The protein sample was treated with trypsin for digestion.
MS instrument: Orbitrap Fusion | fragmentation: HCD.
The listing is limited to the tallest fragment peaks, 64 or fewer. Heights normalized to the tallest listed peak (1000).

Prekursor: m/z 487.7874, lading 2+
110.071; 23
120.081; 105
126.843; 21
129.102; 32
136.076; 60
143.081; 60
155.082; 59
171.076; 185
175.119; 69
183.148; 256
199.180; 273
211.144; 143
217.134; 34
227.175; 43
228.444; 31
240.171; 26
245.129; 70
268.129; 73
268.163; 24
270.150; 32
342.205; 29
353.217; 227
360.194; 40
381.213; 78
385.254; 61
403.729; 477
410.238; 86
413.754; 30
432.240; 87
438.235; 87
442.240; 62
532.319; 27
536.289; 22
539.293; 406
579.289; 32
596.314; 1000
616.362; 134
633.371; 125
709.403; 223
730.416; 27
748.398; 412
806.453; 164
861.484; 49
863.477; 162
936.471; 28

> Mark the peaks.
175.119 -> y1 | 385.254 -> y3 | 532.319 -> y4 | 633.371 -> y5 | 748.398 -> y6 | 861.484 -> y7 | 227.175 -> b2 | 342.205 -> b3 | 199.180 -> a2 | 120.081 -> immonium F

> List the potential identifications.
LIDTFPLR (high)